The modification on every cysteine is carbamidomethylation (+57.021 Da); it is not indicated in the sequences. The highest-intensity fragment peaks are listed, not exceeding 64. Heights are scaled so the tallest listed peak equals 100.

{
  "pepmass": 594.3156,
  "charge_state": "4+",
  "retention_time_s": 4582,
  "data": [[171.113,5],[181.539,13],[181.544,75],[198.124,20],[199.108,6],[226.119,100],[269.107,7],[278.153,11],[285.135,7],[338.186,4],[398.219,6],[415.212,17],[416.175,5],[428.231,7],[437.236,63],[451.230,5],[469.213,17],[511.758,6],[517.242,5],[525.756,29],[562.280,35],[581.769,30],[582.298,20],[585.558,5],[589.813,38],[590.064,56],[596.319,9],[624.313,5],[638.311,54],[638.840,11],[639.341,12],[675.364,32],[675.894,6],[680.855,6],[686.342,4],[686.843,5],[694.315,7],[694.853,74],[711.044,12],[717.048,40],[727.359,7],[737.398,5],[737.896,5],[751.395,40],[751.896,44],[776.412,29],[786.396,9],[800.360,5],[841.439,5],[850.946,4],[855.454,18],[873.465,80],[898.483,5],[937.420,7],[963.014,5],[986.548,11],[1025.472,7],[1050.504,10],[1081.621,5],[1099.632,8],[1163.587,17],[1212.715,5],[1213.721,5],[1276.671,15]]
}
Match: PQPQQDSLMHLLIPTLFHMK (0.99)
Modified residues: none
Chemical formula: C108H172N28O28S2
Calculated monoisotopic mass: 2373.2337 Da
Bond coverage: 14 of 19
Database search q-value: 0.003
Species: Homo sapiens
Measured neutral mass: 2373.233 Da
Fragment assignments:
- 171.113: int PT-28
- 198.124: a2
- 199.108: int PT
- 226.119: b2
- 269.107: int MH
- 278.153: y2
- 285.135: int FH
- 338.186: y5^2
- 398.219: int LFH
- 415.212: y3
- 416.175: int FHM
- 428.231: y7-18^2
- 437.236: y7^2
- 451.230: b4
- 562.280: y4
- 581.769: b10^2
- 589.813: prec-18^4
- 590.064: prec-17^4
- 596.319: int PTLFH
- 638.311: b11^2
- 675.364: y5
- 686.342: b12-17^2
- 686.843: b12-17^2 isotope
- 694.315: b6
- 694.853: b12^2
- 717.048: y18^3
- 727.359: int PTLFHM
- 751.395: b13^2
- 751.896: b13^2 isotope
- 776.412: y6
- 841.439: b15-18^2
- 855.454: y7-18
- 873.465: y7
- 898.483: y15^2
- 986.548: y8
- 1025.472: b9
- 1081.621: y9-18
- 1099.632: y9
- 1212.715: y10
- 1213.721: y10 isotope

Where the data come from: The origin of the sample is Homo sapiens. Recorded for this sample: strain: HCT116; material: cells; genotype: RPN11 biotin-TEV tagged knock-in; treatment: in situ SDA UV crosslinking. The enzyme used for digestion was trypsin. For these measurements the instrument was Orbitrap Eclipse.